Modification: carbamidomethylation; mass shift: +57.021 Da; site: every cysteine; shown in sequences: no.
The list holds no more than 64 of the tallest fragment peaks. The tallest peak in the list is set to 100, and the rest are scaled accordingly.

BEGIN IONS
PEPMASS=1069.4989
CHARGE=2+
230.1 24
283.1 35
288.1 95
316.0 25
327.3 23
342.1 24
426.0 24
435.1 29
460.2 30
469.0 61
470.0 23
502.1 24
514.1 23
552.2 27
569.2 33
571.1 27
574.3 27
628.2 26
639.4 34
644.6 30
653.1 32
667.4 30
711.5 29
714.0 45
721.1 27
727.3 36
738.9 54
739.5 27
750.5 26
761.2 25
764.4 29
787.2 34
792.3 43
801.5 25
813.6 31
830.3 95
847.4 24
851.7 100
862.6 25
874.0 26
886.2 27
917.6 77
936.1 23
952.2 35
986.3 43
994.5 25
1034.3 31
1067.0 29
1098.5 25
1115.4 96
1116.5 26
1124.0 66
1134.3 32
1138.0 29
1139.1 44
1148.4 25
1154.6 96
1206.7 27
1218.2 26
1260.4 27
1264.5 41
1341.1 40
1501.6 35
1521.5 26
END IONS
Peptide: VDEM(ox)M(ox)ATNVEGVWAIGDIR, probability 90%
Formula: C90H144N24O32S2; Calculated mass: 2136.9820 Da; Precursor error: +0.6 ppm; Share of listed intensity explained: 22%; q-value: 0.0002; From protein: Thioredoxin-disulfide reductase (Tery_1699, Q114W0); Location: 262-280; Stretches of unproven order: V1-V9, G11-V12, W13-I15, G16-D17, I18-R19
Peak annotations: y2 at 288.1 | a3 at 316.0 | y4 at 460.2 | b7-H2O at 792.3 | y7 at 830.3 | y9 at 986.3 | y10-NH3 at 1098.5 | y10 at 1115.4 | y10 isotope at 1116.5 | b10-H2O at 1134.3

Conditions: The biological material was derived from Trichodesmium erythraeum IMS101. Sample conditions: strain: IMS101. The protease used was trypsin. The measurements were made on Orbitrap Fusion. MS2 resolution: low (0.5 m/z tolerance).